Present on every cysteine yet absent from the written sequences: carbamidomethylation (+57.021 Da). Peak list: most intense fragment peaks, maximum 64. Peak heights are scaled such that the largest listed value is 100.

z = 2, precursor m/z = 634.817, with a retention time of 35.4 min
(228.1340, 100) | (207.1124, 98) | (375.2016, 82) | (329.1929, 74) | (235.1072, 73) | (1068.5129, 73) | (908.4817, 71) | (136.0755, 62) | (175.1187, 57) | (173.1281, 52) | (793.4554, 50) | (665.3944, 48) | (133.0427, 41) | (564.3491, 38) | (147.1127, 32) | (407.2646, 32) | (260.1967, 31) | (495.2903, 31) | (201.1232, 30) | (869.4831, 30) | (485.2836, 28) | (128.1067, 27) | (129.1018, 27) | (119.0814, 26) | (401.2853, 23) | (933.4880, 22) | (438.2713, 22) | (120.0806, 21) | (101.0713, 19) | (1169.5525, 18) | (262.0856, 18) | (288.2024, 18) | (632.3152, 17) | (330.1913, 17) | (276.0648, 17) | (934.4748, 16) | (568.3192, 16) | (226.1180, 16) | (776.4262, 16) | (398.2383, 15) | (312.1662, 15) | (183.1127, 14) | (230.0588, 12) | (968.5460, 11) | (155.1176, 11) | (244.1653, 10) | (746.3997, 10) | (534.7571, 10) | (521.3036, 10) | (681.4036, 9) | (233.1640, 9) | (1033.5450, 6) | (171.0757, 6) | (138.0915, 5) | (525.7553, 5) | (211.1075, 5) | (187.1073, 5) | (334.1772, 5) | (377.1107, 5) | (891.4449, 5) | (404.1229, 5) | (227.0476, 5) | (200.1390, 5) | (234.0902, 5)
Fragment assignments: 101.0713: imm. Q, 133.0427: imm. C(cam), 136.0755: imm. Y, 173.1281: a2, 175.1187: y1, 183.1127: b2-H2O, 201.1232: b2, 288.2024: y2, 377.1107: int TCD, 401.2853: y3, 404.1229: int CDQ, 525.7553: y8-H2O^2+, 534.7571: y8^2+, 564.3491: y4, 665.3944: y5, 776.4262: y6-NH3, 793.4554: y6, 908.4817: y7, 1068.5129: y8, 1169.5525: y9
Ranked matches:
  VTCDQTYLLR, probability 99%
Mods: only the fixed ones
Molecular formula: C54H89N15O18S
Bonds covered: 9 of 9
Source protein: LanC-like protein 2 (LANCL2, Q9NS86)
Protein positions: 119-128
Taxon: Homo sapiens

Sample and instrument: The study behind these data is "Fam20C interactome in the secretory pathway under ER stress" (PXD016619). Sample: Homo sapiens. Conditions of this sample: strain: HepG2; material: cells; genotype: FLAG-tagged Fam20C overexpression; extract: anti-FLAG immunoprecipitation, in-gel digest. Digestion of the proteins employed trypsin. The measurements used Q Exactive as the mass spectrometer and HCD for fragmentation.